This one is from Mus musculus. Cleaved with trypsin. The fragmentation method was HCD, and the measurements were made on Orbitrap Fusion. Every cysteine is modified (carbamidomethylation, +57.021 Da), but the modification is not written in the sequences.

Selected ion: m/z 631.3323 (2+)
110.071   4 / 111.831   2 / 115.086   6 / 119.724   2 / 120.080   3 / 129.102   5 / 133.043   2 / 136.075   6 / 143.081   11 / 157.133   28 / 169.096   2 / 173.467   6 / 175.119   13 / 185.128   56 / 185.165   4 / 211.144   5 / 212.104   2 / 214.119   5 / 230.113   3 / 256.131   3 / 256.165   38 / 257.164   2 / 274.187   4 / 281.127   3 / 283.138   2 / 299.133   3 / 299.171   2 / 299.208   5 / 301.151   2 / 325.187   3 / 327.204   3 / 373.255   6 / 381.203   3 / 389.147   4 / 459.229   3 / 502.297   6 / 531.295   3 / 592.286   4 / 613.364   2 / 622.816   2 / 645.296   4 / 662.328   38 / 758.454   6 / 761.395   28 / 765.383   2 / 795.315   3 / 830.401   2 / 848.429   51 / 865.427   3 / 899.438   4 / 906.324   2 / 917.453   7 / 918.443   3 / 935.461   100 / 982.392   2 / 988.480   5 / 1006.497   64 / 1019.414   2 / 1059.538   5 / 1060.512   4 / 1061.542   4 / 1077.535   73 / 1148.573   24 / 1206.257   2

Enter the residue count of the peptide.
Length: 12 residues.

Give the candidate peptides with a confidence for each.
{"LAAASSVCEVVR": "almost certain"}

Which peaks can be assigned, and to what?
[(175.119, "y1"), (274.187, "y2"), (373.255, "y3"), (502.297, "y4"), (662.328, "y5"), (761.395, "y6"), (381.203, "y6^2"), (848.429, "y7"), (935.461, "y8"), (1006.497, "y9"), (1077.535, "y10"), (1148.573, "y11"), (185.128, "b2"), (256.165, "b3"), (327.204, "b4"), (988.480, "b10"), (257.164, "y2-NH3"), (645.296, "y5-NH3"), (917.453, "y8-H2O"), (459.229, "y8-H2O^2"), (1060.512, "y10-NH3"), (157.133, "a2"), (299.208, "a4"), (622.816, "parent-NH3^2"), (115.086, "internal AA-CO"), (143.081, "internal AA"), (212.104, "internal AAS-H2O"), (214.119, "internal AAA"), (230.113, "internal AAS"), (301.151, "internal AAAS"), (389.147, "internal VCE"), (133.043, "imm. C(cam)")]

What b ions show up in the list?
b2, b3, b4 and b10.

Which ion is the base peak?
The peak at m/z 935.461 comes from y8, that is, the last 8 residues (SSVCEVVR), charge 1+.

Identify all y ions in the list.
y1, y2, y3, y4, y5, y6, y7, y8, y9, y10 and y11.